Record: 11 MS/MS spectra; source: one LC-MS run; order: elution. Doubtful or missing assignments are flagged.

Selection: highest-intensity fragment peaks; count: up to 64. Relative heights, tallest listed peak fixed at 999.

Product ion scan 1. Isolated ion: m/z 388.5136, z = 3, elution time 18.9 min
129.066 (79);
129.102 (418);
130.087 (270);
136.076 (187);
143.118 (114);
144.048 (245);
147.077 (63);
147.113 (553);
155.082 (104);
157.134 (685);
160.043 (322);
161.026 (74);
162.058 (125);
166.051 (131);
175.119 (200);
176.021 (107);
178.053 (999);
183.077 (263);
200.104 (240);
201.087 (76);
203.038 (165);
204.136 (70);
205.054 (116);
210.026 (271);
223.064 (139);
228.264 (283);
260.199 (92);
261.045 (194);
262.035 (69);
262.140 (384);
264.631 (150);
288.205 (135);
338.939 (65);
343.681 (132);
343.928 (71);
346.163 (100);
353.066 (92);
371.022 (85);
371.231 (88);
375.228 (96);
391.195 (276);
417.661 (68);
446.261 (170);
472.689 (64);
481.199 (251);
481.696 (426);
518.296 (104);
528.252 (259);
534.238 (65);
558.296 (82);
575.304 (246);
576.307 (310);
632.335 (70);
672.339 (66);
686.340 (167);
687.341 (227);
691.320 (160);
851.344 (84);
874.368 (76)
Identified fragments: y1 175.119, y3 391.195, y4 528.252, y4^2+ 264.631, y5 691.320, y5^2+ 346.163, y6 851.344, y6-NH3^2+ 417.661, y7-H2O^2+ 481.199, y7-NH3^2+ 481.696, a2 157.134, immonium Y 136.076
Proposed sequence: AIQC(cam)YHESR [likely, 75%]

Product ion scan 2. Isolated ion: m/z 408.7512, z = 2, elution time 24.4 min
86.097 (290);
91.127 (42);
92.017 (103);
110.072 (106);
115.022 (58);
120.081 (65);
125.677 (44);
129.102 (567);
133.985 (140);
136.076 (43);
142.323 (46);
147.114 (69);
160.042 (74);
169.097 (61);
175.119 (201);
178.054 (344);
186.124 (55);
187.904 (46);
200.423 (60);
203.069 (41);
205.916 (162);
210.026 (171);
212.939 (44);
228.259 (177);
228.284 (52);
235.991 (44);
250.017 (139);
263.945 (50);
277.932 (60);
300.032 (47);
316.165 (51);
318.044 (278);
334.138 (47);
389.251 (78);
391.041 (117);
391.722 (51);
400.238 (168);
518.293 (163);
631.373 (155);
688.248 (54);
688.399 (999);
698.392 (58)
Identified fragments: y1 175.119, y3 389.251, y4 518.293, y5 631.373, y6 688.399, b2 186.124, b2-NH3 169.097, precursor-NH3^2+ 400.238, immonium L/I 86.097
Proposed sequence: KGIETLR [very likely, 90%]

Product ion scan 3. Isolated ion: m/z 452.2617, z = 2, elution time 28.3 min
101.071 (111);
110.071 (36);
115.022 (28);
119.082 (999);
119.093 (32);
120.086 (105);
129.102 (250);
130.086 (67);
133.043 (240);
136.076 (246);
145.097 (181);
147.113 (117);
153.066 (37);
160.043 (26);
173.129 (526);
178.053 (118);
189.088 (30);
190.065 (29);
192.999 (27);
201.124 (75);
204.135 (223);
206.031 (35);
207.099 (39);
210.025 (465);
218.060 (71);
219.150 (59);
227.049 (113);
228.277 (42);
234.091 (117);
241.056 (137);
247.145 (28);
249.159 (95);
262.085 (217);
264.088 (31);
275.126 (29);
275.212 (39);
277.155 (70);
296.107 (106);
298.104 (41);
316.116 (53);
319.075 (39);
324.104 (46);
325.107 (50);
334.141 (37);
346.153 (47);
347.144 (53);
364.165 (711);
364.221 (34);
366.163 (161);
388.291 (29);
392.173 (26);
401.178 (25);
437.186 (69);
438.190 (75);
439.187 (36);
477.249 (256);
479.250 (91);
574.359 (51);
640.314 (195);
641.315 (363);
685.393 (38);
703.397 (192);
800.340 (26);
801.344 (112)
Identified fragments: y1 147.113, y2 275.212, y3 388.291, y5 574.359, y6 703.397, b2 201.124, y1-H2O 129.102, y1-NH3 130.086, y6-H2O 685.393, a2 173.129
Proposed sequence: SIEADLKK [likely, 65%]
Probably mixed in: TC(cam)YIC(cam)GK, 2+, precursor 451.20. Ions: y2 204.135, b2 262.085, y3 364.165, y4 477.249, y5 640.314, y6 800.340

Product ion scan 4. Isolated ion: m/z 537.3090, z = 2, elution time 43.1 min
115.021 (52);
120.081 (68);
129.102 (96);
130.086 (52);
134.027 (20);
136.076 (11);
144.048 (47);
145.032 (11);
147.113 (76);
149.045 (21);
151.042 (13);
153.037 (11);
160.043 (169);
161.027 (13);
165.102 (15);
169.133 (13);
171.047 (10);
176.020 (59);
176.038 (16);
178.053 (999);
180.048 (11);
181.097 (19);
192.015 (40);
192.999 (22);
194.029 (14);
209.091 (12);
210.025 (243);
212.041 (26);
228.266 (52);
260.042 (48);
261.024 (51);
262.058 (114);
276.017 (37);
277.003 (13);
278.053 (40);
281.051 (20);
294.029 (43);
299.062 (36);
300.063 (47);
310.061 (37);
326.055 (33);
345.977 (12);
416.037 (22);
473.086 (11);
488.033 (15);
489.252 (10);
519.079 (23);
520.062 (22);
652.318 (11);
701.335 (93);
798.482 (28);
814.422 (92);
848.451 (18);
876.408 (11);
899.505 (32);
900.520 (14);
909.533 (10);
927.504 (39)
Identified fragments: y1 147.113, y7 798.482, b4 489.252, b6 701.335, b7 814.422, b8 927.504, y1-H2O 129.102, y1-NH3 130.086, a8 899.505, immonium F 120.081
Proposed sequence: FQGRPDLIK [likely, 75%]

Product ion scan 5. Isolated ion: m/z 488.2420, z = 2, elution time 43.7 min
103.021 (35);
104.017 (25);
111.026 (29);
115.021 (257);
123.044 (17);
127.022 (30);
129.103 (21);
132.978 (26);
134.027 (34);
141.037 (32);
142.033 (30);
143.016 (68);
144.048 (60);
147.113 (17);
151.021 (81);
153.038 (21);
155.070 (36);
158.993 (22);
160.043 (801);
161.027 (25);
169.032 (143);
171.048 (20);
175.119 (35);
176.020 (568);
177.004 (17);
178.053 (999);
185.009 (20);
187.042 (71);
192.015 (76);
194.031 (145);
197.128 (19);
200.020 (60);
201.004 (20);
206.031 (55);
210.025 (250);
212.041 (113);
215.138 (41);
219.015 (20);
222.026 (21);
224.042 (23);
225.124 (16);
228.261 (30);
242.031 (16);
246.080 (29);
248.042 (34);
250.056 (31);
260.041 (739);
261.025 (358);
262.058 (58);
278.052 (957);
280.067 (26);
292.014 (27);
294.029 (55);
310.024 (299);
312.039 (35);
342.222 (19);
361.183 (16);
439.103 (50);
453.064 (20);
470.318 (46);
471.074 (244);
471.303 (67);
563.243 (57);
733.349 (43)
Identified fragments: y1 175.119, y3 361.183, y5 563.243, y7 733.349, b2-H2O 225.124, a2 215.138
Proposed sequence: ELGLSDADR [long shot, 30%]

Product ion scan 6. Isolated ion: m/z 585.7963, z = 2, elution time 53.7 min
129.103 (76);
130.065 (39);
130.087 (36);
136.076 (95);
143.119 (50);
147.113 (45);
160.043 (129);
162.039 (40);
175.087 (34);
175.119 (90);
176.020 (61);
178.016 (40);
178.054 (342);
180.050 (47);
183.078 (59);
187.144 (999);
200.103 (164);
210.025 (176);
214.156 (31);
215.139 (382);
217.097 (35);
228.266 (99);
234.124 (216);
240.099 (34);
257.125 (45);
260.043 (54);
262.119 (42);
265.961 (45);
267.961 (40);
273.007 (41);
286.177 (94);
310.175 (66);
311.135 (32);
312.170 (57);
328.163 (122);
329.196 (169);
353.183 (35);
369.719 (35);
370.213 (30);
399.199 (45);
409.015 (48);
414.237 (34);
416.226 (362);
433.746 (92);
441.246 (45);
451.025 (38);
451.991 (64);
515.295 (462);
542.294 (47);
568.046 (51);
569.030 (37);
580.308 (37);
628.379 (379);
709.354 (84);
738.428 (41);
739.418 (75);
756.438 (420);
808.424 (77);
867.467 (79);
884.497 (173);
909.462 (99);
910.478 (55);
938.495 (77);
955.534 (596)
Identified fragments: y1 147.113, y2 310.175, y5 580.308, y6 709.354, y7 808.424, y8 909.462, b2 262.119, y1-H2O 129.103, y1-NH3 130.087, a2 234.124, immonium Y 136.076
Proposed sequence: NFTVENGVYK [likely, 75%]

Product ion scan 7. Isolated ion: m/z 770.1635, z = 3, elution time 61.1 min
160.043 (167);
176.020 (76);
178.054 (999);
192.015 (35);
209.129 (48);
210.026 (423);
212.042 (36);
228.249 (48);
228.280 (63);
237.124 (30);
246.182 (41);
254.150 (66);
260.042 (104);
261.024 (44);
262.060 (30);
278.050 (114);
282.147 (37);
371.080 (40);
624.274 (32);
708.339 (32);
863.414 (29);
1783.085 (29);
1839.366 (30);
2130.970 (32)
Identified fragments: nothing assigned
Proposed sequence: none found

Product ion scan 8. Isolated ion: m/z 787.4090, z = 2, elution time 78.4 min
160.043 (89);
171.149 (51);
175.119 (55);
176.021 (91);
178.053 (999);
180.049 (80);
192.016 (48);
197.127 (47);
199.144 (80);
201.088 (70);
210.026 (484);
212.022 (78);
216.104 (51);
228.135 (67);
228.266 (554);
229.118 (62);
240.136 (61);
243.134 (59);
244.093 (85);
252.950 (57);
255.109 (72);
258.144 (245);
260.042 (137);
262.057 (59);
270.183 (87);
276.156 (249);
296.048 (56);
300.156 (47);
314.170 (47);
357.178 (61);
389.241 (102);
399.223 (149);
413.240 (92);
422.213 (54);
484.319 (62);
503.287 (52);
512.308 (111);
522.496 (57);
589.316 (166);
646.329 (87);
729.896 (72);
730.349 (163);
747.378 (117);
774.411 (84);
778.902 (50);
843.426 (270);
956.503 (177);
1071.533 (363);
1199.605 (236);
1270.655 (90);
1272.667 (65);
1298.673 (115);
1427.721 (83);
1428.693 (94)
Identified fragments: y2 276.156, y4 503.287, y12^2+ 729.896, b6 730.349, b7 843.426, b7^2+ 422.213, b8 956.503, b9 1071.533, b10 1199.605, b11 1298.673, b12 1427.721, y2-H2O 258.144, b2-NH3 255.109, precursor-NH3^2+ 778.902, int. IDQ 357.178
Proposed sequence: DRVTEEIIDQVEK [very likely, 95%]

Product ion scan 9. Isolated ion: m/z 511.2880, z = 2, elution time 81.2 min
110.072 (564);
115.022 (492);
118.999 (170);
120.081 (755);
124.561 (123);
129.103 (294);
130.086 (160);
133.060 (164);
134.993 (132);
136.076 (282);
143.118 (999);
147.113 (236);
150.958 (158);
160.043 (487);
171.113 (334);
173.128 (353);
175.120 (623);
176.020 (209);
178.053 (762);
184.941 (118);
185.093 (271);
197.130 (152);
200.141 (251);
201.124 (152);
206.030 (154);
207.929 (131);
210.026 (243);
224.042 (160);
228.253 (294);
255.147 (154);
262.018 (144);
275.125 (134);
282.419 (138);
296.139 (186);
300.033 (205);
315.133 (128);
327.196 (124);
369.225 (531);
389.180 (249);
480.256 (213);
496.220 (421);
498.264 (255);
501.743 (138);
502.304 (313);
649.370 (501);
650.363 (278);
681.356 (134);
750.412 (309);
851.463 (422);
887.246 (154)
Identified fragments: y1 175.120, y4 502.304, y5 649.370, y6 750.412, y7 851.463, b2 171.113, a2 143.118, immonium F 120.081
Proposed sequence: GITTFLVDR [very likely, 85%]

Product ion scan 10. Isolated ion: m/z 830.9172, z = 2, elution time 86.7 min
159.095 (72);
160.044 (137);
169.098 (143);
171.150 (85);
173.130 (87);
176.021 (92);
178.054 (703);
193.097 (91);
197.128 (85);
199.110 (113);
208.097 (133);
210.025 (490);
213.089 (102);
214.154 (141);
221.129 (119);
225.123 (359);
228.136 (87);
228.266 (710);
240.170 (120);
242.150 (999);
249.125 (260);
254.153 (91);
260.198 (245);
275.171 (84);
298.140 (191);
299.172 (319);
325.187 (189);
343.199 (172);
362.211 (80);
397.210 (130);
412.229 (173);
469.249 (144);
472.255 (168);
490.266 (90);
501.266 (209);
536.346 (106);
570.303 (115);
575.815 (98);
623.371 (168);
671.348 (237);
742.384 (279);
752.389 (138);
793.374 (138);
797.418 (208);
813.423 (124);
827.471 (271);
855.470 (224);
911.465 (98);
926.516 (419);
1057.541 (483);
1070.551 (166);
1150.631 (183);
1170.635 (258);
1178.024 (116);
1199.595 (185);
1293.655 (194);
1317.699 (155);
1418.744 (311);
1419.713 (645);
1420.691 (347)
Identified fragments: y2 260.198, y4 536.346, y5 623.371, y7 827.471, y9 1070.551, y10 1199.595, b2 242.150, b3 299.172, b2-NH3 225.123, a2 214.154
Proposed sequence: LQGYENEGFSYIIK [near certain, 98%]
Probably mixed in: IQTFIMALATTGHQK, 2+, precursor 830.45. Ions: y2 275.171, b3 343.199, y3 412.229, y4 469.249, b4 490.266, y5 570.303, y6 671.348, y7 742.384, y8 855.470, y10 1057.541, y11 1170.635, y12 1317.699, y13 1418.744

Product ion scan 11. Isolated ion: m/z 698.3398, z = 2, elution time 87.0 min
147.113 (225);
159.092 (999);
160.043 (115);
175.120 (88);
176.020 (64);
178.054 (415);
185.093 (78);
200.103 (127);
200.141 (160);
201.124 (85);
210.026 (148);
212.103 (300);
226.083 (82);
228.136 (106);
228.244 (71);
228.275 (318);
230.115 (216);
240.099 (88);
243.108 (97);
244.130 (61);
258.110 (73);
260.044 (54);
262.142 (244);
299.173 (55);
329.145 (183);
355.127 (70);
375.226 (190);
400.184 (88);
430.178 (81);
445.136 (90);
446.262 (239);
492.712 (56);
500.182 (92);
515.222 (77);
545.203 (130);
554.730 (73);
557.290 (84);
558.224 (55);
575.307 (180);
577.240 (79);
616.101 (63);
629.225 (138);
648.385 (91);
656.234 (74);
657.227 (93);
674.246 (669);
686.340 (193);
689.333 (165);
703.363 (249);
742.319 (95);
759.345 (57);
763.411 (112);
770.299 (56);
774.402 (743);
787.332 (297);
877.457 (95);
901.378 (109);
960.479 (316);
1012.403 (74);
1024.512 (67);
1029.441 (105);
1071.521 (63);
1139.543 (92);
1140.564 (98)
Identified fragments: y1 175.120, y5 648.385, y6 763.411, y7 877.457, y8 1024.512, y9 1139.543, b2-NH3 240.099, b3-NH3 355.127, precursor-H2O^2+ 689.333
Proposed sequence: QQDFNDLFNVR [very likely, 90%]

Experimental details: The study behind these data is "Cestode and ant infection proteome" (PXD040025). The analysed material came from Temnothorax nylanderi. The study asks how the cestode Anomotaenia brevis changes its ant intermediate host Temnothorax nylanderi, which lives longer and changes behaviour and colour when infected. Haemolymph proteomes of infected ants and uninfected ants were compared to find parasite-secreted proteins and shifts in host proteins. Protease: trypsin. Instrument: Q Exactive HF (fragmentation by HCD).